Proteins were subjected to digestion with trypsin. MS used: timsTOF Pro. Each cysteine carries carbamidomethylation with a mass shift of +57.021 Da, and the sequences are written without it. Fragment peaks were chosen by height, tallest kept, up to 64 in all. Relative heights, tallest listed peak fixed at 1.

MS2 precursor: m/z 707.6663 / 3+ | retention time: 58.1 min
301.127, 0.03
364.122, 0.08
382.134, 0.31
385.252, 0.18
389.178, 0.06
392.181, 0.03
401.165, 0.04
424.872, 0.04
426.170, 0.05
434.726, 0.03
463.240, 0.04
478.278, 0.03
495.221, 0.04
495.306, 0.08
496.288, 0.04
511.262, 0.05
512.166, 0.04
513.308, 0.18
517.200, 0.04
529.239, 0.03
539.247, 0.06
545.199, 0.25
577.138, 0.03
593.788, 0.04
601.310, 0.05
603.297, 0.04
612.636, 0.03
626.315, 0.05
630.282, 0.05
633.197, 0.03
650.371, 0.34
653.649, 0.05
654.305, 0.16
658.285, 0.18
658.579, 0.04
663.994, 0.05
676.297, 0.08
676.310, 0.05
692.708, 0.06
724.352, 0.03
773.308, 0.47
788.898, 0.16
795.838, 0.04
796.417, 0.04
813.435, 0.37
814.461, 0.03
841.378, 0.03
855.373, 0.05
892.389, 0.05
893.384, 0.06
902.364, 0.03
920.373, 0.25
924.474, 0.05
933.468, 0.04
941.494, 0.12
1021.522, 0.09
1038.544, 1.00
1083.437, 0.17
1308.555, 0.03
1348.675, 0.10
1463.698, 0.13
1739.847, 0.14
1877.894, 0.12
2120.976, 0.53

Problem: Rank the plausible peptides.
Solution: DEHYIDFYPQYHQPLR [0.99]

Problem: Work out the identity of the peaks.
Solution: 301.127: HY internal, 364.122: b3-18, 382.134: b3, 385.252: y3, 389.178: YPQ internal, 392.181: YID internal, 495.306: y4-18, 496.288: y4-17, 511.262: y8-17(2+), 513.308: y4, 517.200: a4, 529.239: HYID internal, 539.247: YIDF internal, 545.199: b4, 601.310: y9(2+), 630.282: a5, 650.371: y5, 658.285: b5, 773.308: b6, 788.898: y12(2+), 795.838: b12-18(2+), 796.417: y6-17, 813.435: y6, 902.364: b7-18, 920.373: b7, 924.474: y7-17, 941.494: y7, 1021.522: y8-17, 1038.544: y8, 1083.437: b8, 1308.555: b10, 1348.675: y10, 1463.698: y11, 1739.847: y13, 2120.976: parent